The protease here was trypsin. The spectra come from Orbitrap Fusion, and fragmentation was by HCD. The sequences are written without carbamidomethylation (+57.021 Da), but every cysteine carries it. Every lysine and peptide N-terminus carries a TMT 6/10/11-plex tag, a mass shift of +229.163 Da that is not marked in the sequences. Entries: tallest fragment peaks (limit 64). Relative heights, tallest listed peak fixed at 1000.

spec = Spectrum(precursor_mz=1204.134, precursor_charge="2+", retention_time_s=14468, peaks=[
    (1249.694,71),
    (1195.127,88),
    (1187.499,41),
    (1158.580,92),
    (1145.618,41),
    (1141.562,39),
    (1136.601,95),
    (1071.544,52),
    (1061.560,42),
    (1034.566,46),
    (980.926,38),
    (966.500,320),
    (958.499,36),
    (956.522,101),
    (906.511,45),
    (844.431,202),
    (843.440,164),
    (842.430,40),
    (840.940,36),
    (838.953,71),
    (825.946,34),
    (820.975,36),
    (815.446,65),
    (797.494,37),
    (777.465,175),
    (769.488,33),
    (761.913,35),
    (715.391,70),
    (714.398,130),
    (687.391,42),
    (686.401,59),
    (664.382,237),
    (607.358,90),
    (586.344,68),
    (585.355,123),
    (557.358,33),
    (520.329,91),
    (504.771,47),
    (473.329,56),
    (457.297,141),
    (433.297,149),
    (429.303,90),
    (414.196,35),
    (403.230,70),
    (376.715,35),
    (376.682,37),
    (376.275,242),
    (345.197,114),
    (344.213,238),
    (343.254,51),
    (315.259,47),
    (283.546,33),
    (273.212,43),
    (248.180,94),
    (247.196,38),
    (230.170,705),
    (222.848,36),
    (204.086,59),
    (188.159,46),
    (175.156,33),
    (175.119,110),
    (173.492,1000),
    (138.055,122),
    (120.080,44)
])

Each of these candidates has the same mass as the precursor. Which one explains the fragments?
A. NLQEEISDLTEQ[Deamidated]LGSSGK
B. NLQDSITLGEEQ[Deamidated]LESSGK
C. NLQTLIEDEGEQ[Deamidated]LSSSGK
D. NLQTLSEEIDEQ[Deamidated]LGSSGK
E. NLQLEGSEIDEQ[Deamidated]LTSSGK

Answer: A, NLQEEISDLTEQ[Deamidated]LGSSGK. Looking at matched b and y ions, we get 16 for A, 7 for B, 8 for C, 11 for D and 7 for E.

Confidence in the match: good, 95%
Fragment ions: tag ion (230.170), b1 (344.213), y1 (376.275), a2 (429.303), y2 (433.297), b2 (457.297), y3 (520.329), a3 (557.358), b3 (585.355), y4 (607.358), y5 (664.382), a4 (686.401), b4 (714.398), y6 (777.465), a5 (815.446), b5 (843.440), y7 (906.511), b6 (956.522), y9 (1136.601), b8-NH3 (1141.562), b8 (1158.580), prec-H2O^2 (1195.127), y10 (1249.694)